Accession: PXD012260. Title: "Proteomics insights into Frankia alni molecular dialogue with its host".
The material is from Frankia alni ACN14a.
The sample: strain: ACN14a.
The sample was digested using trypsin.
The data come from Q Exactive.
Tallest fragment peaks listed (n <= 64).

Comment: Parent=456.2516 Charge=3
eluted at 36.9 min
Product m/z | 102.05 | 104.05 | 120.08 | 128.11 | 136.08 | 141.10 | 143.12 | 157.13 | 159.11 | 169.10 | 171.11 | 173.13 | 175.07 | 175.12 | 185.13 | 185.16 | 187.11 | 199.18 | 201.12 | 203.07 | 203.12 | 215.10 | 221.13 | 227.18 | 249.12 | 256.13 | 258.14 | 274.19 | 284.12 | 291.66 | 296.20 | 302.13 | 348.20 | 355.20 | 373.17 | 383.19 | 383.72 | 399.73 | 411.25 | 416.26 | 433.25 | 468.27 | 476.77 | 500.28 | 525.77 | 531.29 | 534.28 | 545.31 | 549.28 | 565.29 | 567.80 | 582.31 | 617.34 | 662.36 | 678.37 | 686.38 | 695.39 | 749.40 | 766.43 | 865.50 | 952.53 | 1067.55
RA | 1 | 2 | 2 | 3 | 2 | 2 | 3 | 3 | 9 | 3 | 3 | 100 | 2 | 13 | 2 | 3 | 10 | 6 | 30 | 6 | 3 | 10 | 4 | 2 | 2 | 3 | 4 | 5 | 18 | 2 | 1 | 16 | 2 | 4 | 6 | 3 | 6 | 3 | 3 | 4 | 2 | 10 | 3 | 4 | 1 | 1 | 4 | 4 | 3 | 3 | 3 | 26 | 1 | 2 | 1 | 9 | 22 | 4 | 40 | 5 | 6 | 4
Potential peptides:
  SLVDSVALNGHVR [confident, 99%]
Mods: none | Calculated mass: 1365.7365 Da | Error: -2.6 ppm | Matched intensity: 83% | Backbone bonds with an ion: 11 of 12 | Organism: Frankia alni | Observed mass: 1365.733 Da
Peak annotations:
VA-28 internal 143.12
AL-28 internal 157.13
SV-28 internal 159.11
SV-18 internal 169.10
VA internal 171.11
a2 173.13
DS-28 internal 175.07
y1 175.12
AL internal 185.13
SV internal 187.11
b2 201.12
DS internal 203.07
VD internal 215.10
SVA internal 258.14
y2 274.19
VDS-18 internal 284.12
y5^2 291.66
VDS internal 302.13
y6^2 348.20
DSVA internal 373.17
y7^2 383.72
y3 411.25
y8^2 433.25
y4 468.27
y9^2 476.77
y10-17^2 525.77
y10^2 534.28
y5 582.31
y6-17 678.37
y6 695.39
y7-17 749.40
y7 766.43
y8 865.50
y9 952.53
y10 1067.55